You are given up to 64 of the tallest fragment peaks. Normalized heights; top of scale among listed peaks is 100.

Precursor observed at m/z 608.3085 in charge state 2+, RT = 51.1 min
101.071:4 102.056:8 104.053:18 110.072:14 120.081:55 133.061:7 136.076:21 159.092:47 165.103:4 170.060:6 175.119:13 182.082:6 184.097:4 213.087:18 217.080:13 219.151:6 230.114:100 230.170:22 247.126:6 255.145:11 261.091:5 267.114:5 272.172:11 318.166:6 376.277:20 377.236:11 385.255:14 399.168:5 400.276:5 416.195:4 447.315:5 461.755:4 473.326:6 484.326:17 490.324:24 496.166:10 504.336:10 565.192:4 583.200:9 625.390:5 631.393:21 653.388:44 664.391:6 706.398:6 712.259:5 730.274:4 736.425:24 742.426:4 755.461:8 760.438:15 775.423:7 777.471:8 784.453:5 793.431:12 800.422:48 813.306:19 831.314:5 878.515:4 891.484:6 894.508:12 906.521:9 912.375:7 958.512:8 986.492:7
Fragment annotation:
  133.061 y1 +N
  230.114 y2 +P
  416.195 y3 +W
  377.236 b1 +[+229.1629]-F
  490.324 b2 +L
  653.388 b3 +Y
  800.422 b4 +M[+15.9949]
  213.087 y2-NH3
  399.168 y3-NH3
  736.425 b4-CH4SO
  625.390 a3
  104.053 M immonium
  120.081 F immonium
  136.076 Y immonium
  159.092 W immonium
  230.170 whole tag
ID: [+229.1629]-FLYM[+15.9949]WPN - confident
Mods: a TMT 6/10/11-plex tag on the N-terminus and oxidation on M4
Chemical formula: C57[13C]4H83N10[15N]O13S
Protein's organism: Rattus norvegicus
Neutral mass: 1214.602 Da
Cleavage: one end was not made by the enzyme

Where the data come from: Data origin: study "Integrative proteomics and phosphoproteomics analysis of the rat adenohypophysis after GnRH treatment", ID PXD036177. The sample was sourced from Rattus norvegicus. enzyme=trypsin. Recorded with HCD fragmentation (instrument: Q Exactive HF).